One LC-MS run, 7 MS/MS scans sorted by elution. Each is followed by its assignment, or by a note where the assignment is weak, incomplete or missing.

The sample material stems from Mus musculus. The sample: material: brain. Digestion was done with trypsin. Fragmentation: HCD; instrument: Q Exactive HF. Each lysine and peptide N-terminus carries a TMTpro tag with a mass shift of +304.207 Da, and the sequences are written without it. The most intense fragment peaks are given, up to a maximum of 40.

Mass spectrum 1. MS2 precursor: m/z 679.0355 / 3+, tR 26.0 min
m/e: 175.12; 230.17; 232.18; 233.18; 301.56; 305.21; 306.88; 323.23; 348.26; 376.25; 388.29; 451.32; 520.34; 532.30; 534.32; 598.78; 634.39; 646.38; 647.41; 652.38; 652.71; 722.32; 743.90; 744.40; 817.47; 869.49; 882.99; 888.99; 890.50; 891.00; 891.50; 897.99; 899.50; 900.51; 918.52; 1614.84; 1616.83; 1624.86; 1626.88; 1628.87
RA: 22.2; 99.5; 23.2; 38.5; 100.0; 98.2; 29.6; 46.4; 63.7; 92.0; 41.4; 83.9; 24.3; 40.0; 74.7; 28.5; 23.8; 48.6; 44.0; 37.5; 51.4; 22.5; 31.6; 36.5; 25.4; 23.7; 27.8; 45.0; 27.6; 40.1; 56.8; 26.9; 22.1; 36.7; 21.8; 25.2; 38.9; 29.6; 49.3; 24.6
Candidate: AGTITSTPNRNS[Phospho]K - 0.95
Assignments: {"451.32": "y1", "376.25": "b1", "534.32": "b3", "647.41": "b4", "520.34": "y2-H3PO4", "634.39": "y3-H3PO4", "817.47": "b6-H2O", "918.52": "b7-H2O", "743.90": "b12-H3PO4++", "348.26": "a1", "646.38": "precursor-H3PO4+++", "305.21": "tag ion", "744.40": "b12-H3PO4++ isotope"}

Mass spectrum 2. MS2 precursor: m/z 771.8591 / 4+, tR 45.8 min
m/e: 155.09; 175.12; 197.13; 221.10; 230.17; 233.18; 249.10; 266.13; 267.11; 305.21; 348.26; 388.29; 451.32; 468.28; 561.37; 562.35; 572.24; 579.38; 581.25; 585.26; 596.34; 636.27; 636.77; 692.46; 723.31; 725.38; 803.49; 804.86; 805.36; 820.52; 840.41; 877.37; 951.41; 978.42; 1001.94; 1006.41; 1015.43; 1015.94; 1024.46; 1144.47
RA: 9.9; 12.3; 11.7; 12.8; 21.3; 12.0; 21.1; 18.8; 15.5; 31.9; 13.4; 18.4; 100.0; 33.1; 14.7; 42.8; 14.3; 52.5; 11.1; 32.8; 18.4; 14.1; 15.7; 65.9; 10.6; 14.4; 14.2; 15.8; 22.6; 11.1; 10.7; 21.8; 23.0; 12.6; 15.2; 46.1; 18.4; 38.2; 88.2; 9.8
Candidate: YQEDS[Phospho]DPERSDYEEHQLQK - 0.85; alternatively YQEDSDPERS[Phospho]DYEEHQLQK - 0.10
The site of the modification is ambiguous.
Assignments under the best match: {"451.32": "y1", "579.38": "y2", "692.46": "y3", "820.52": "y4", "468.28": "b1", "596.34": "b2", "725.38": "b3", "840.41": "b4", "561.37": "y2-H2O", "562.35": "y2-NH3", "803.49": "y4-NH3", "1024.46": "b6-H3PO4", "804.86": "b11-H3PO4++", "1015.43": "b14-H3PO4++", "249.10": "int. EH-H2O", "266.13": "int. HQ", "267.11": "int. EH", "585.26": "int. PERSD", "305.21": "tag ion", "805.36": "b11-H3PO4++ isotope", "1015.94": "b14-H3PO4++ isotope"}

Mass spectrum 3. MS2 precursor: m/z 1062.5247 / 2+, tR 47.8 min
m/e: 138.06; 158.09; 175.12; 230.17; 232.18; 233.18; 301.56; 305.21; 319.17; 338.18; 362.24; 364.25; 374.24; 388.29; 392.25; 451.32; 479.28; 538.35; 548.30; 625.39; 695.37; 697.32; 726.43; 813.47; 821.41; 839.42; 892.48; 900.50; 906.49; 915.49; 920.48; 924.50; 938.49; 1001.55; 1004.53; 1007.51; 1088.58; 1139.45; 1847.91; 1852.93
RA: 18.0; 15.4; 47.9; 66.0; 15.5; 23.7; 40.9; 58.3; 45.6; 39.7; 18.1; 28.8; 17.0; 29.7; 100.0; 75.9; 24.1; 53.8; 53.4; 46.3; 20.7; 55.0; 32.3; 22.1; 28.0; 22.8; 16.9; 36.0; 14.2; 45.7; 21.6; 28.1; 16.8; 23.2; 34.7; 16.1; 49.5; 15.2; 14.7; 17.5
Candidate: SSS[Phospho]FGSVSTSSTSSK - 0.80; alternatively SSSFGS[Phospho]VSTSSTSSK - 0.20
The site of the modification is ambiguous.
Assignments under the best match: {"451.32": "y1", "538.35": "y2", "625.39": "y3", "726.43": "y4", "813.47": "y5", "900.50": "y6", "1001.55": "y7", "1088.58": "y8", "392.25": "b1", "479.28": "b2", "548.30": "b3-H3PO4", "695.37": "b4-H3PO4", "839.42": "b6-H3PO4", "938.49": "b7-H3PO4", "364.25": "a1", "305.21": "tag ion"}

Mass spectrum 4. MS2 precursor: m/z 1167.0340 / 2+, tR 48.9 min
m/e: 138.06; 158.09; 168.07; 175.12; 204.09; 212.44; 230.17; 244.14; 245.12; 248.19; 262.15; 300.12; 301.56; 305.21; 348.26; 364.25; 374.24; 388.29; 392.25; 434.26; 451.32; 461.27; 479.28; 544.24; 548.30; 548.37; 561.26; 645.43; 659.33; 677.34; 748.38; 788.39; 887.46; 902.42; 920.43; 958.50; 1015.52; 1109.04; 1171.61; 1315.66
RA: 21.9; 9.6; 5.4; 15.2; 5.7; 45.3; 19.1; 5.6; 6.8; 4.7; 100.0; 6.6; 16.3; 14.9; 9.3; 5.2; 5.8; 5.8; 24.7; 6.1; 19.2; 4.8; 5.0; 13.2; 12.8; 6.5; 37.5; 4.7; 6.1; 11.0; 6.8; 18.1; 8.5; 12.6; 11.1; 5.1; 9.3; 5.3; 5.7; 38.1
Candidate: SSS[Phospho]EAGDGSGVGAVGGIPSDSR - 0.95; alternatively SS[Phospho]SEAGDGSGVGAVGGIPSDSR - 0.05
The site of the modification is ambiguous.
Assignments under the best match: {"175.12": "y1", "262.15": "y2", "561.26": "y5", "788.39": "y8", "887.46": "y9", "958.50": "y10", "1015.52": "y11", "1171.61": "y13", "1315.66": "y15", "392.25": "b1", "479.28": "b2", "158.09": "y1-NH3", "244.14": "y2-H2O", "245.12": "y2-NH3", "544.24": "y5-NH3", "461.27": "b2-H2O", "548.30": "b3-H3PO4", "677.34": "b4-H3PO4", "748.38": "b5-H3PO4", "920.43": "b7-H3PO4", "364.25": "a1", "300.12": "int. PSD", "305.21": "tag ion"}

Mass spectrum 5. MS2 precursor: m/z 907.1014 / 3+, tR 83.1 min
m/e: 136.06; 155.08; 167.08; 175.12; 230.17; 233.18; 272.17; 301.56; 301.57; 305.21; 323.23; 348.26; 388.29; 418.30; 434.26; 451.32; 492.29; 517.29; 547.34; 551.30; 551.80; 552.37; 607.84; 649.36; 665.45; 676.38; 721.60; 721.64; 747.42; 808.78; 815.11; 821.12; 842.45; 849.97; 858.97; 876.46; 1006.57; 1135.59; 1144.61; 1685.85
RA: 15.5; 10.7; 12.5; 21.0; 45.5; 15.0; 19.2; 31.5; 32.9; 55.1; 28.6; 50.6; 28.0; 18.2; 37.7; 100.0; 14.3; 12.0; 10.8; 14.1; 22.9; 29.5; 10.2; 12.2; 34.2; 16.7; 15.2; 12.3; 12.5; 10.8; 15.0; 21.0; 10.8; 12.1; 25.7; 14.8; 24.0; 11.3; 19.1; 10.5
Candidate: ELEAERS[Phospho]LM[Oxidation]SS[Phospho]PEDLTK - 0.80; alternatively ELEAERS[Phospho]LM[Oxidation]S[Phospho]SPEDLTK - 0.20
The site of the modification is ambiguous.
Assignments under the best match: {"451.32": "y1", "552.37": "y2", "665.45": "y3", "1006.57": "y6", "434.26": "b1", "547.34": "b2", "676.38": "b3", "747.42": "b4", "876.46": "b5", "551.30": "b7-H3PO4++", "607.84": "b8-H3PO4++", "305.21": "tag ion"}

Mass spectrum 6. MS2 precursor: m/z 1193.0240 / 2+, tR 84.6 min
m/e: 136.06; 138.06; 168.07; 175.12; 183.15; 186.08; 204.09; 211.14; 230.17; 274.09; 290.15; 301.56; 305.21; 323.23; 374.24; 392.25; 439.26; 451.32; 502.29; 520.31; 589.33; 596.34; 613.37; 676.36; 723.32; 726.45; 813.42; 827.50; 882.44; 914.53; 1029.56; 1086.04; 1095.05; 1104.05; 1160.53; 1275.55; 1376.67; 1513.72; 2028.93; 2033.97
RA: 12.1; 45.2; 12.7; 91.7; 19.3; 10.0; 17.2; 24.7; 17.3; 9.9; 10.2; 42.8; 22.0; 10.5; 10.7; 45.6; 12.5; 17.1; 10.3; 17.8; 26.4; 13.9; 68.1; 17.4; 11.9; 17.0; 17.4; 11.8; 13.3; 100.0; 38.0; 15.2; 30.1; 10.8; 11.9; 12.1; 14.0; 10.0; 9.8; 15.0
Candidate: SQS[Phospho]SHS[Phospho]YDDSTLPLIDR - 0.70; alternatively SQSS[Phospho]HS[Phospho]YDDSTLPLIDR - 0.30
The site of the modification is ambiguous.
Assignments under the best match: {"175.12": "y1", "290.15": "y2", "613.37": "y5", "726.45": "y6", "827.50": "y7", "914.53": "y8", "1029.56": "y9", "392.25": "b1", "520.31": "b2", "596.34": "y5-NH3", "1376.67": "y12-H3PO4", "1513.72": "y13-H3PO4", "502.29": "b2-H2O", "589.33": "b3-H3PO4", "676.36": "b4-H3PO4", "813.42": "b5-H3PO4", "183.15": "int. LP-CO", "211.14": "int. LP", "439.26": "int. PLID", "305.21": "tag ion"}

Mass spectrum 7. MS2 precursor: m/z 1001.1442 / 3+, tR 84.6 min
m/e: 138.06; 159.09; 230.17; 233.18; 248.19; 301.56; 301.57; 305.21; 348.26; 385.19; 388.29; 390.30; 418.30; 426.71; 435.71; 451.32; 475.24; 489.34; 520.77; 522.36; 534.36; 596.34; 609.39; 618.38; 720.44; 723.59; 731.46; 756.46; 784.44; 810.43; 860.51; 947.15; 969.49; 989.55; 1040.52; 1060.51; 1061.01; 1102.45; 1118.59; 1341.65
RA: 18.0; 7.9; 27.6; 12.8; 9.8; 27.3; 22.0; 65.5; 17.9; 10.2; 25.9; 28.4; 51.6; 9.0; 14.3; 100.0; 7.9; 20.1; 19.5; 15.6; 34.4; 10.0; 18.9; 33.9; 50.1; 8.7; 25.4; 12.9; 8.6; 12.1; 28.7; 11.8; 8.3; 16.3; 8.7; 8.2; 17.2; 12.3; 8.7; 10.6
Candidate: IAELEEERSQGSTSNS[Phospho]DWM[Oxidation]K - 0.20; alternatively IAELEEERSQGSTS[Phospho]NSDWM[Oxidation]K - 0.20; alternatively IAELEEERSQGS[Phospho]TSNSDWM[Oxidation]K - 0.20; alternatively IAELEEERS[Phospho]QGSTSNSDWM[Oxidation]K - 0.15; alternatively another sequence or form - 0.25
The site of the modification is ambiguous.
Assignments under the best match: {"451.32": "y1", "784.44": "y3", "418.30": "b1", "489.34": "b2", "618.38": "b3", "731.46": "b4", "860.51": "b5", "989.55": "b6", "1118.59": "b7", "534.36": "y2-CH4SO", "720.44": "y3-CH4SO", "1060.51": "b17-H3PO4++", "390.30": "a1", "159.09": "imm(W)", "305.21": "tag ion", "1061.01": "b17-H3PO4++ isotope"}